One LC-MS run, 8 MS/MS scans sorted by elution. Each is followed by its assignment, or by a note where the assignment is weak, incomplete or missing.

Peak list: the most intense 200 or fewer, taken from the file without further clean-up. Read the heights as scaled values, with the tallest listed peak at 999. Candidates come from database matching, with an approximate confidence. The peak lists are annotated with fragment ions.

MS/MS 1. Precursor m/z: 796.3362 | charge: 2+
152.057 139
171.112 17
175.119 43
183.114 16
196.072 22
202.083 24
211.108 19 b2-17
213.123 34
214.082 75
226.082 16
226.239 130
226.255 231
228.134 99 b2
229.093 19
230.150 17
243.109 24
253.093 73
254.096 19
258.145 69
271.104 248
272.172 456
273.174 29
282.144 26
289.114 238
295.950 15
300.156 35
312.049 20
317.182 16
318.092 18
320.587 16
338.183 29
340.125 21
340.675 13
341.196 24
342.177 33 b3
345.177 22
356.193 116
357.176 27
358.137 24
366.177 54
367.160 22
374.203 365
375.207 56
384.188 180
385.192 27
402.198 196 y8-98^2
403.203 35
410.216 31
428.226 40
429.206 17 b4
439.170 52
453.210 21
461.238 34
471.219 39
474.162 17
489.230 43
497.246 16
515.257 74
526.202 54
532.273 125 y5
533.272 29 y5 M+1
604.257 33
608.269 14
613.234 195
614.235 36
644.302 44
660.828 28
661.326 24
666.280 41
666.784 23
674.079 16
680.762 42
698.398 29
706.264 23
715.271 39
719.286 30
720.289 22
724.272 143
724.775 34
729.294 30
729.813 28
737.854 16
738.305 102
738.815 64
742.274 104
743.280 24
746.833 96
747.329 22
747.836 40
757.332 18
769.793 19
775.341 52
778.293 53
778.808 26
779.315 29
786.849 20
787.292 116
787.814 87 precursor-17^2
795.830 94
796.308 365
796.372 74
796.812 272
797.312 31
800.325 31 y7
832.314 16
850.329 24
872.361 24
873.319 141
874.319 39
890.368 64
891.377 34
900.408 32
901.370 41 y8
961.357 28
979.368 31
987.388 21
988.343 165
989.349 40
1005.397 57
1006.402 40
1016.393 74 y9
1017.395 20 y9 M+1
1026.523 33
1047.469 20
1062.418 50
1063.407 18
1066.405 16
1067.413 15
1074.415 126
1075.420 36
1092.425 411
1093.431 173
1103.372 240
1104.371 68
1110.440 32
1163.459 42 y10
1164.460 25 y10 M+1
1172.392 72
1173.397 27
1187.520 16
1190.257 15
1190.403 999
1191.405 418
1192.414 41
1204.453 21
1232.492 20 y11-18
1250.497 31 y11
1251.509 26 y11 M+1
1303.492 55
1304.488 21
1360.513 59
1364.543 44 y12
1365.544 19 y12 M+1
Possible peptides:
1. LNNSFDTS[+79.9663]TPNSSK (50%)
2. LNNSFDTST[+79.9663]PNSSK (35%)
These differ only in where the modification sits.

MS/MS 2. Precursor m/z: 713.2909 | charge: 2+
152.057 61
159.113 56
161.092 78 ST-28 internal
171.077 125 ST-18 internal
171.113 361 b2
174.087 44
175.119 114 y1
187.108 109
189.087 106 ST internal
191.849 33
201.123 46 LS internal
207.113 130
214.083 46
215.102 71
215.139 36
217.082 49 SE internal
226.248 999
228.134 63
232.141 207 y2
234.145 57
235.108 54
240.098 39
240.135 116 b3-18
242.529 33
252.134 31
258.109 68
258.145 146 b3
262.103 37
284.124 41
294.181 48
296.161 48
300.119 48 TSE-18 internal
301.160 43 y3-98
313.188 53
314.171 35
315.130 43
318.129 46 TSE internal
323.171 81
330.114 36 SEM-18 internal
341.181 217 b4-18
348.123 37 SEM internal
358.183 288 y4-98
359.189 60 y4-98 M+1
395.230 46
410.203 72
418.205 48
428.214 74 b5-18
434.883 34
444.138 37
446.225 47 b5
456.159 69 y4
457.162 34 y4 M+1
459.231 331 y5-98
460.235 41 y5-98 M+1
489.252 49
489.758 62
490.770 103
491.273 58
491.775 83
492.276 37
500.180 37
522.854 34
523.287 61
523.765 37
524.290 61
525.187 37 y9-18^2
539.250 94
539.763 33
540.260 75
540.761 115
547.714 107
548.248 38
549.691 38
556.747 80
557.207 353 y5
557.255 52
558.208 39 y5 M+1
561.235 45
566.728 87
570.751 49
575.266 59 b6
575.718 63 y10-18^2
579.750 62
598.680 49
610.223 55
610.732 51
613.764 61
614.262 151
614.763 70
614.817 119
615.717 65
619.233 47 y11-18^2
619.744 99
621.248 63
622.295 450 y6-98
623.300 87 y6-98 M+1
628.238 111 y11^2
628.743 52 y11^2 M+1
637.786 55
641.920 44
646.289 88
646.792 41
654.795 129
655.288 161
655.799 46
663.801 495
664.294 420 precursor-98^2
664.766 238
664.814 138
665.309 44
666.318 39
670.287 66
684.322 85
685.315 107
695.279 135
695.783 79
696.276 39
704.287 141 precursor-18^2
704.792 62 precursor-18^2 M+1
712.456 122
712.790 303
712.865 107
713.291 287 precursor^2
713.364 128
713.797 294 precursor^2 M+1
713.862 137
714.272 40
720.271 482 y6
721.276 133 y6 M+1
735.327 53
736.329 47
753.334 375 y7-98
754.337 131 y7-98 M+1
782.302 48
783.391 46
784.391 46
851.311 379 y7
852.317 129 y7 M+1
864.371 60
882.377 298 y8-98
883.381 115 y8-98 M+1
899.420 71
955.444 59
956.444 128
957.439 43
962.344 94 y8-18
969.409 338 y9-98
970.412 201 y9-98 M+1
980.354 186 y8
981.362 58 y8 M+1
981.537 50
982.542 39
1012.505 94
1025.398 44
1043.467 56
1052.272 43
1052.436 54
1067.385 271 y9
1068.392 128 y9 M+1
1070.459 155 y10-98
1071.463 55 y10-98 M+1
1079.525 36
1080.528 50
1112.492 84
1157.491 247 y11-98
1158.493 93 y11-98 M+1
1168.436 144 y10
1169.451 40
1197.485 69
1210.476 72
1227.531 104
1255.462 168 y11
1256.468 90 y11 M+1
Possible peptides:
1. GLSTSEMYTGS[+79.9663]GR (99%)
Elemental formula: C54H89N16O25PS; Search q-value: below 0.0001

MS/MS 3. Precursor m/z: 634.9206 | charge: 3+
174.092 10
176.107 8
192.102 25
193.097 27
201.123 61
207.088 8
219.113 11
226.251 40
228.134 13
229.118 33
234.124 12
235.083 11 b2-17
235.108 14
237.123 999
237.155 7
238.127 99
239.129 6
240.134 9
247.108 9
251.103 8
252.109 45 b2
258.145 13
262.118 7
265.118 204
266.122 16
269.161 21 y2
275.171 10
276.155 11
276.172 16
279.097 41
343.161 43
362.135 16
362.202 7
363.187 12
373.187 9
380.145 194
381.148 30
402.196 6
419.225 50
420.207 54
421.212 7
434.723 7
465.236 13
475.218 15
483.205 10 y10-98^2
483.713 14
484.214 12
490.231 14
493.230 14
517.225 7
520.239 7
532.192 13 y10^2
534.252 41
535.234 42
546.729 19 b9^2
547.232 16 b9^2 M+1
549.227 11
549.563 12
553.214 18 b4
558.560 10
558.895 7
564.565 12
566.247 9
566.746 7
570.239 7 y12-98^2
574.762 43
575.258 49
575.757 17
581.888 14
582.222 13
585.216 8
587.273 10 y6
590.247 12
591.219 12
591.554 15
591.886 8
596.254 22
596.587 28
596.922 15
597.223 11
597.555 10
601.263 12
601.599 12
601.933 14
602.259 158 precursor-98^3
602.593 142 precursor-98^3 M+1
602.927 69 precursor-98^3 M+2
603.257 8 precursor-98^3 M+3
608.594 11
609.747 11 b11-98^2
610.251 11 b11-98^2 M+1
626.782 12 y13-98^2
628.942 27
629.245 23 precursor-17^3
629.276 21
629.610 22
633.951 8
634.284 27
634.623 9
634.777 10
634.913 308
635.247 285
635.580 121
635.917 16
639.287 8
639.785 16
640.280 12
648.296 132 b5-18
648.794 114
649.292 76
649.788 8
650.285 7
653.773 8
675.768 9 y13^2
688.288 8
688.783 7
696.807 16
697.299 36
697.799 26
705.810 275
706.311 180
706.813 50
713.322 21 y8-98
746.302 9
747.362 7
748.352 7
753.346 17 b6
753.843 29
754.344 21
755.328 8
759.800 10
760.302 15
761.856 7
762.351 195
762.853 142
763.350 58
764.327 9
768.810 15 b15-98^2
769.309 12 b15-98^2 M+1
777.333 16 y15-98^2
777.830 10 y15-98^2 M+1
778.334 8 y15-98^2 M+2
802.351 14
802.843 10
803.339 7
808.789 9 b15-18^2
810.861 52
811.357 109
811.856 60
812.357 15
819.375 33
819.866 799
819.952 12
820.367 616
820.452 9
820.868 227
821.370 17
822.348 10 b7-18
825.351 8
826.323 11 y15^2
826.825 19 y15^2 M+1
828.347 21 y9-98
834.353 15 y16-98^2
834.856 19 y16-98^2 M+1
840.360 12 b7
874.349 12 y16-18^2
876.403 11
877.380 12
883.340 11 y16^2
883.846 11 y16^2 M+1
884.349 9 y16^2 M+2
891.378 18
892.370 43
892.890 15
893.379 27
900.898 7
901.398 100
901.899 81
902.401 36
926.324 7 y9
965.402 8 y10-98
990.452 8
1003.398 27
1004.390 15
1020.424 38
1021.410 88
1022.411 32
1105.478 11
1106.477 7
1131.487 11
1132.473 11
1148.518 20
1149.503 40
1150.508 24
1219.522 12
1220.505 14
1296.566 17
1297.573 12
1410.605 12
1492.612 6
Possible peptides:
1. HNWDLSSHDGS[+79.9663]SSGSHL (60%)
2. HNWDLSSHDGSS[+79.9663]SGSHL (10%)
3. HNWDLSSHDGSSS[+79.9663]GSHL (10%)
4. HNWDLSSHDGSSSGS[+79.9663]HL (5%)
These differ only in where the modification sits.

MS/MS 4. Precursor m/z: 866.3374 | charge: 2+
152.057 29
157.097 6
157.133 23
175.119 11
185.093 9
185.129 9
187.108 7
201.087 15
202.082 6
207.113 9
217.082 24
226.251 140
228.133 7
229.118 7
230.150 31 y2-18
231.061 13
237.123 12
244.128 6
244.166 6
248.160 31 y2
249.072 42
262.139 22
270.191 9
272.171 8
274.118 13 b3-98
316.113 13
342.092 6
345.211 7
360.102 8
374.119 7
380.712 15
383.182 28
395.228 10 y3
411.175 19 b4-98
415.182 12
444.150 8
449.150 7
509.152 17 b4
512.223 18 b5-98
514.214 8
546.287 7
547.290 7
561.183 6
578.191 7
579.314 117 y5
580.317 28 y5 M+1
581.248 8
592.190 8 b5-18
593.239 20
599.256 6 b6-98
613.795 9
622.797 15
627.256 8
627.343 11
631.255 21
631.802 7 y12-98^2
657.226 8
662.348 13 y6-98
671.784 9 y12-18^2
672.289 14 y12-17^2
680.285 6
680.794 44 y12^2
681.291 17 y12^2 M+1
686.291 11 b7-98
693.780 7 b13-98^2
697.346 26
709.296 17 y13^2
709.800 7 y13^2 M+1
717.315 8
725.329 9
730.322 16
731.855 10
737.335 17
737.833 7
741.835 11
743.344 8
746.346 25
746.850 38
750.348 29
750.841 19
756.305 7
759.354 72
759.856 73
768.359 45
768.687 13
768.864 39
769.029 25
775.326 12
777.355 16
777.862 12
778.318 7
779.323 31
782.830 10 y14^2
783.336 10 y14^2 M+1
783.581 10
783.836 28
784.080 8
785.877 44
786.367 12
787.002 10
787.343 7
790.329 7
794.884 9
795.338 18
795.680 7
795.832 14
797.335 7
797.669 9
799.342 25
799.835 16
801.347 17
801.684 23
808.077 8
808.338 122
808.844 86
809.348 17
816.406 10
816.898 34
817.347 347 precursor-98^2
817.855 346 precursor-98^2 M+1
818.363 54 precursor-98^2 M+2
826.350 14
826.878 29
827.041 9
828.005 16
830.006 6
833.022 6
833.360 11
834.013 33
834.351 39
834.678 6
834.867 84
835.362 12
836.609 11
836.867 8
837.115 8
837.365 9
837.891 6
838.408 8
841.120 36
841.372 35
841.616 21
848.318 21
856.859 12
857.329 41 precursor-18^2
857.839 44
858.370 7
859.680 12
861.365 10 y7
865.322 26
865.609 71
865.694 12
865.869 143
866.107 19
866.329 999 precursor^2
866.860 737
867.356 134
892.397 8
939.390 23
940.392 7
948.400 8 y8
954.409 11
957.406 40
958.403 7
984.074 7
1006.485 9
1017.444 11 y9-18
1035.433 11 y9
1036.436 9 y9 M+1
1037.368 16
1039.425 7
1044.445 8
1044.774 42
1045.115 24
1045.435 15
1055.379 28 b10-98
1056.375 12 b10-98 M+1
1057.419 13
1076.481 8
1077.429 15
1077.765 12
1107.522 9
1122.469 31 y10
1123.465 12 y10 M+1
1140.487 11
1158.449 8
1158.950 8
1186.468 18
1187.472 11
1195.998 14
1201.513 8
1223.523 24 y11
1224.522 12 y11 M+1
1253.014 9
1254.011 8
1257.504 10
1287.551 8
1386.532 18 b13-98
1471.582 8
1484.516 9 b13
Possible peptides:
1. S[+79.9663]FGHTSSSTT[+79.9663]PSFTK (80%)
2. S[+79.9663]FGHTSSST[+79.9663]TPSFTK (10%)
3. S[+79.9663]FGHTSSS[+79.9663]TTPSFTK (5%)
These differ only in where the modification sits.

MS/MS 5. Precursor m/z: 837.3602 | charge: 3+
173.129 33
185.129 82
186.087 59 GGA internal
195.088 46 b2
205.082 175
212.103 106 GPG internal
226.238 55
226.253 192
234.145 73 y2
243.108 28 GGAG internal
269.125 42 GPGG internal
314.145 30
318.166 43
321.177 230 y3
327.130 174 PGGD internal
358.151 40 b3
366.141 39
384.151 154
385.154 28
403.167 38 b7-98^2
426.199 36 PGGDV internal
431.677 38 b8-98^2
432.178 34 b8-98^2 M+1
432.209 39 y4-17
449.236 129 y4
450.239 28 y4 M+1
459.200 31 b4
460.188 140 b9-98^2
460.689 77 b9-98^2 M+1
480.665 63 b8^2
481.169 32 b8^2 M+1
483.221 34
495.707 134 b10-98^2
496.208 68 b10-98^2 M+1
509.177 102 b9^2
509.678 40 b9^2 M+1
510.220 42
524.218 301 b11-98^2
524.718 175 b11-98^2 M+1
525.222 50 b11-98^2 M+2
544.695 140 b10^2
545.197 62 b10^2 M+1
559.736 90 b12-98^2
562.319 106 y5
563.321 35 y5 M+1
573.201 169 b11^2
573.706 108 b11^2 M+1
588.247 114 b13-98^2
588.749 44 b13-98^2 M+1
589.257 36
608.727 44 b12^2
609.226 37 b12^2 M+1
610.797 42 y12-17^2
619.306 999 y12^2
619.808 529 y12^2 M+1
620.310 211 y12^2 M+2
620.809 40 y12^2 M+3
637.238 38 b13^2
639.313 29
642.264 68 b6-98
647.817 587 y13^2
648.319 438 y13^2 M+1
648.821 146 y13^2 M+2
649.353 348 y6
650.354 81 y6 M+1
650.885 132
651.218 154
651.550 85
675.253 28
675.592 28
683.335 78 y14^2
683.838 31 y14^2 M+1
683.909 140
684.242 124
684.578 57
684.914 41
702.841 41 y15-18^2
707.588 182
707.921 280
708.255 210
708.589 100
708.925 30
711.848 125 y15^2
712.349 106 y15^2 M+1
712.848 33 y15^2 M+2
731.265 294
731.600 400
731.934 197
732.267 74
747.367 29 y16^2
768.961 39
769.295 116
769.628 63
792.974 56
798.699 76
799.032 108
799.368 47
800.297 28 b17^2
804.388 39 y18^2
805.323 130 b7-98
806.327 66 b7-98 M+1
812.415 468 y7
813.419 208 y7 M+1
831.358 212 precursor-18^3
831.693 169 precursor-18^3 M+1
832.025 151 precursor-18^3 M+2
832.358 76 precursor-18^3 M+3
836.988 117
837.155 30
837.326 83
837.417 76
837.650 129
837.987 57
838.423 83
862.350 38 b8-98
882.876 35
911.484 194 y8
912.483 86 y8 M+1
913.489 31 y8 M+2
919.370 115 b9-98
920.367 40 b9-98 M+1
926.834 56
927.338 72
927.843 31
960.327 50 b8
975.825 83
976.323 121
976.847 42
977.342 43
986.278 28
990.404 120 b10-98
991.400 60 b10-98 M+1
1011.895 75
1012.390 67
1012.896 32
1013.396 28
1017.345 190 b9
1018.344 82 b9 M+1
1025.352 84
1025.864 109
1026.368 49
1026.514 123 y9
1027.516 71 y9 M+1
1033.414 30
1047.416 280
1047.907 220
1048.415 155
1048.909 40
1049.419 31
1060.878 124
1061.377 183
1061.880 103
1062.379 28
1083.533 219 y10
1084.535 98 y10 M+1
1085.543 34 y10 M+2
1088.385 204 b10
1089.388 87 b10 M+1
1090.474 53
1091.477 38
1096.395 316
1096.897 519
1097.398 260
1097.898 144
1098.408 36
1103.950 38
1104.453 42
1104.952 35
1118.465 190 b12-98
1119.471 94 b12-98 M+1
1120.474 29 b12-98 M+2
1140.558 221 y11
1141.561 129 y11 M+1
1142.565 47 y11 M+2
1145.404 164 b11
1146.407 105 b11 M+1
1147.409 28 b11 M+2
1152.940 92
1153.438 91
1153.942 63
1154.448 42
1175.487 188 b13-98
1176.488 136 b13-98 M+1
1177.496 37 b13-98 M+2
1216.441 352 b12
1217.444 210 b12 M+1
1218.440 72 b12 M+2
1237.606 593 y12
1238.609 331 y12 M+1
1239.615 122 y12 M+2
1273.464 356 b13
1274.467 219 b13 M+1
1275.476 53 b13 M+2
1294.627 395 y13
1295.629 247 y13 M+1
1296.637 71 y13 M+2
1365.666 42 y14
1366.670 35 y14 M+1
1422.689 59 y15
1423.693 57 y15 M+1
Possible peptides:
1. HGYTNS[+79.9663]YGGAGAGPGGDVYSLQSSK (90%)
2. HGYT[+79.9663]NSYGGAGAGPGGDVYSLQSSK (10%)
These differ only in where the modification sits.
Elemental formula: C104H153N30O41P; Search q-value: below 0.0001

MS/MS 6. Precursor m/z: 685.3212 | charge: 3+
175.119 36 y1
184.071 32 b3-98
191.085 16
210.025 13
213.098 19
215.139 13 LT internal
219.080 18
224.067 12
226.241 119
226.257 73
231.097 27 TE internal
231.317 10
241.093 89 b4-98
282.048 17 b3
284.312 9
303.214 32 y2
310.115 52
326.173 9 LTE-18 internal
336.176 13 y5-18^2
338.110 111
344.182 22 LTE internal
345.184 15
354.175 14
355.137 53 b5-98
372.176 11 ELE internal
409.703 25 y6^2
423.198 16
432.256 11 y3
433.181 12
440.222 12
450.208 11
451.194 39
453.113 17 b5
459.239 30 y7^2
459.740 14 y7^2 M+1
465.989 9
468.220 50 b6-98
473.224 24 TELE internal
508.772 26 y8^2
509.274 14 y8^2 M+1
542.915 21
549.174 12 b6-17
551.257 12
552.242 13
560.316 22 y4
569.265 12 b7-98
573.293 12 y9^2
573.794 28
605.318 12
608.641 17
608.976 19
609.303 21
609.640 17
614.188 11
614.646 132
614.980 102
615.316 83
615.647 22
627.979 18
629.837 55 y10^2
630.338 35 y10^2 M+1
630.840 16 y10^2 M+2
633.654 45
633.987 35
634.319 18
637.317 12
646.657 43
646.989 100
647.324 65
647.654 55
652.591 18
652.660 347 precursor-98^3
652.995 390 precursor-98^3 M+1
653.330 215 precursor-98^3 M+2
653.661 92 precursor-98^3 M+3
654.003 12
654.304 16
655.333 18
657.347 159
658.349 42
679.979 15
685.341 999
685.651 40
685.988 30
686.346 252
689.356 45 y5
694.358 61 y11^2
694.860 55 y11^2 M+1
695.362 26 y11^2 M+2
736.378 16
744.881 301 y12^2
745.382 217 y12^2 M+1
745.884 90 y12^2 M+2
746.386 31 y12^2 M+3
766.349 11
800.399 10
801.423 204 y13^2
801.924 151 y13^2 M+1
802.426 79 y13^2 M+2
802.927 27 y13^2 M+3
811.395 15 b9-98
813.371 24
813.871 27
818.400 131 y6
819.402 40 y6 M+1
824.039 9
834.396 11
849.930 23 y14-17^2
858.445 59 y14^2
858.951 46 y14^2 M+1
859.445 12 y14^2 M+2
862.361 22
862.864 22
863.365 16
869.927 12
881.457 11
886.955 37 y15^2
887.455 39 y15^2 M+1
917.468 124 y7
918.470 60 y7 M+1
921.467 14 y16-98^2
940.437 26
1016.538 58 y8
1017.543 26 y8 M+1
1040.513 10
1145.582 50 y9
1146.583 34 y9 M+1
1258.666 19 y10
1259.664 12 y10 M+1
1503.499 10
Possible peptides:
1. GGS[+79.9663]GNLTELEVVEEQEKR (99%)
Elemental formula: C81H137N24O36P; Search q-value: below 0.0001

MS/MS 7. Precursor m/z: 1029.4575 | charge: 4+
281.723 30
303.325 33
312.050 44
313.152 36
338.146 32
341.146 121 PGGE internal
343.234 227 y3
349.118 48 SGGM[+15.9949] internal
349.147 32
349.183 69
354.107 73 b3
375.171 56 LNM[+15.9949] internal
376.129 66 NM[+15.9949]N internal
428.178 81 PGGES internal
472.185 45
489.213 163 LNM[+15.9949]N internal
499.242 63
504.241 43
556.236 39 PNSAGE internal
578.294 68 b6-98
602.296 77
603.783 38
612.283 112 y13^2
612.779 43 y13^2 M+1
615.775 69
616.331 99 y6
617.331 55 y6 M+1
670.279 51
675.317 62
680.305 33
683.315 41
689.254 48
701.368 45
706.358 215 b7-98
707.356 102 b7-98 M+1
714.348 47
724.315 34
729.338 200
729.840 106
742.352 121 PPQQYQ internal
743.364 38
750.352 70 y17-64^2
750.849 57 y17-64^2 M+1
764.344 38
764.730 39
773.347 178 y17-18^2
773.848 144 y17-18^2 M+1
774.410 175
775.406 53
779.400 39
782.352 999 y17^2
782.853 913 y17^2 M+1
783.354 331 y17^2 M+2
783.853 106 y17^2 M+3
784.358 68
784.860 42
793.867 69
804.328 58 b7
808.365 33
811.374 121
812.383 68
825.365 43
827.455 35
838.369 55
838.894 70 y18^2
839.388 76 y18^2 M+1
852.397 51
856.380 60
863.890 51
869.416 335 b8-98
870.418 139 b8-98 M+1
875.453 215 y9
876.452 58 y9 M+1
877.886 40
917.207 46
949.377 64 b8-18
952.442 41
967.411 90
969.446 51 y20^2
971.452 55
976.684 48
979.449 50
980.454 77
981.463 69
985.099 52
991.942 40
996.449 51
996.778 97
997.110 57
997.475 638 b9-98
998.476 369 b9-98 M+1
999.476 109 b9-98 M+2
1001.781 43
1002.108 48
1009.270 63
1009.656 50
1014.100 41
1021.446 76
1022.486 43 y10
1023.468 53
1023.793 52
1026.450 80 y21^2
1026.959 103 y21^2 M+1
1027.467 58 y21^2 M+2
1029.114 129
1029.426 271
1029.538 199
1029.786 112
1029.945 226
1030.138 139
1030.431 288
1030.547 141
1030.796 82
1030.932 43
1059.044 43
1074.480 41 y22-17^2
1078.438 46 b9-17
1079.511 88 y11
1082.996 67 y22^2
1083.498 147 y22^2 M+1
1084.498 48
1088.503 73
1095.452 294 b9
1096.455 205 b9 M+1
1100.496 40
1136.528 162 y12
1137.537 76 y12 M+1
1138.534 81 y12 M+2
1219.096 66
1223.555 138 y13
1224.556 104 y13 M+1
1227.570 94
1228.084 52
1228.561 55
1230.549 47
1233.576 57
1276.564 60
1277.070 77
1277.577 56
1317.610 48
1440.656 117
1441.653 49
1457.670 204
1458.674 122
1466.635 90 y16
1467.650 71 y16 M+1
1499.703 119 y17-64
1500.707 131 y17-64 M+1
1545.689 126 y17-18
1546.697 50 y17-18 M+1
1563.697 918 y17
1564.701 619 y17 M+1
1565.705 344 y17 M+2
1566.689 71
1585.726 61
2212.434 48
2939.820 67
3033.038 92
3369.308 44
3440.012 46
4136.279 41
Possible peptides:
1. SVS[+79.9663]PPQQYQPNSAGENSVLNM[+15.9949]NLPGGESGGM[+15.9949]TGTGSEPVK (60%)
2. S[+79.9663]VSPPQQYQPNSAGENSVLNM[+15.9949]NLPGGESGGM[+15.9949]TGTGSEPVK (30%)
These differ only in where the modification sits.

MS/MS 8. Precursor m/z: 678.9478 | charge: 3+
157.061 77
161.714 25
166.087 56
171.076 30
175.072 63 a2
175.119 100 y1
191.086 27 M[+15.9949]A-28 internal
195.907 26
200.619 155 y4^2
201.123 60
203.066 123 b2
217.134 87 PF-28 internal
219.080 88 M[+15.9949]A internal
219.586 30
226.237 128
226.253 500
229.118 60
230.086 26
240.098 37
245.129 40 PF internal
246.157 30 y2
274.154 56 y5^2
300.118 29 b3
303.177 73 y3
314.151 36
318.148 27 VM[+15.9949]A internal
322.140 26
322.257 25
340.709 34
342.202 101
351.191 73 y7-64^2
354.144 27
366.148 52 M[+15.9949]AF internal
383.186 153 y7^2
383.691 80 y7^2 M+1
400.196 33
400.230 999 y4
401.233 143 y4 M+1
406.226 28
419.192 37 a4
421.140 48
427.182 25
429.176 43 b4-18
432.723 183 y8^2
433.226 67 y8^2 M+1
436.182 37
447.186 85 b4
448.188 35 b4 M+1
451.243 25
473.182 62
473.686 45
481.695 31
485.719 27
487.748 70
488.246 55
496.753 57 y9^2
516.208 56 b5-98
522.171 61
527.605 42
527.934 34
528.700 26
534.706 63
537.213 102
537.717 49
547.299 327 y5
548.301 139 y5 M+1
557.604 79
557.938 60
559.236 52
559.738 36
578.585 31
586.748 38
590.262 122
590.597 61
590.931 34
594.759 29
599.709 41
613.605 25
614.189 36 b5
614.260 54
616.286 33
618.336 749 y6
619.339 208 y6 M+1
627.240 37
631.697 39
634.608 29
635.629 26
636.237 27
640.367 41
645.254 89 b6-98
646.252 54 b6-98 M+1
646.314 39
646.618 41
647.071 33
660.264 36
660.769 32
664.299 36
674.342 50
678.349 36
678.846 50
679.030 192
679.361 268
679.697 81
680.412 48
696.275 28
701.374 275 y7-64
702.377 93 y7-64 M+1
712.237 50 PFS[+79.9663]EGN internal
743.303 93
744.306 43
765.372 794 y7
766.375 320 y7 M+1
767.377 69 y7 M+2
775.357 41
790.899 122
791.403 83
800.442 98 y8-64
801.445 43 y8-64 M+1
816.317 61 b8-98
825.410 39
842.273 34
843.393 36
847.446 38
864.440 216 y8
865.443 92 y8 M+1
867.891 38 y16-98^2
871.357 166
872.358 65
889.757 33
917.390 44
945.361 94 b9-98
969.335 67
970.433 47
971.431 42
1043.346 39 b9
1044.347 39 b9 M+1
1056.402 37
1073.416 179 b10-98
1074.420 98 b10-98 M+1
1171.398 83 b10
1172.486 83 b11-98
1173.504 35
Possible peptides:
1. SDPFS[+79.9663]EGNEQVM[+15.9949]AFPGAR (98%)
Elemental formula: C83H124N23O33PS; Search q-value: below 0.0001

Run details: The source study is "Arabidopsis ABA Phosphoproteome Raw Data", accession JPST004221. Taxonomy: Arabidopsis thaliana. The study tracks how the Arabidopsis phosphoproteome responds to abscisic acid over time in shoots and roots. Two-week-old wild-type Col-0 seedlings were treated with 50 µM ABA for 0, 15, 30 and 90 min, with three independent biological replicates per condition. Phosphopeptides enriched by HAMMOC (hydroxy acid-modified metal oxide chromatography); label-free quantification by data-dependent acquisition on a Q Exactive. Experimental condition: strain: Col-0; genotype: wild type; material: root; treatment: abscisic acid (ABA); dose: 50 µM; time: 0 min; extract: phosphopeptide enrichment (HAMMOC). Peptides were generated by digestion with trypsin. Fragmentation: HCD; instrument: Q Exactive.